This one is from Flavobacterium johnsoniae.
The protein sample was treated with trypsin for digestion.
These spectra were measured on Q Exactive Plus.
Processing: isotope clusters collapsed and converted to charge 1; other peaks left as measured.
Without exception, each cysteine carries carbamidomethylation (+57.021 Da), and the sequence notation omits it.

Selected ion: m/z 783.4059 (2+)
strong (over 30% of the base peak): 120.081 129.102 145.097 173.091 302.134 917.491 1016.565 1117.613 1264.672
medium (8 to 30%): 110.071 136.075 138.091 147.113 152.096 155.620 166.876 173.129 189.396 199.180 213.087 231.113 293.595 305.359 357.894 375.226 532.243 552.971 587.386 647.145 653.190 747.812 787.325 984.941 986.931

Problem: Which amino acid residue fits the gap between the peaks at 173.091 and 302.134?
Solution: They sit 129.043 apart, and that matches glutamate (E) (residue mass 129.043).

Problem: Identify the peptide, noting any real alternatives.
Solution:
1. TAEFTVSNEIVVEK (prob. 0.99)

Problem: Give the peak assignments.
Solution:
* 147.113 = y1
* 375.226 = y3
* 587.386 = y5
* 917.491 = y8
* 1016.565 = y9
* 1117.613 = y10
* 1264.672 = y11
* 173.091 = b2
* 302.134 = b3
* 129.102 = y1-H2O
* 532.243 = b5-H2O
* 145.097 = a2
* 120.081 = imm F

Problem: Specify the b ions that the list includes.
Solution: b2 and b3.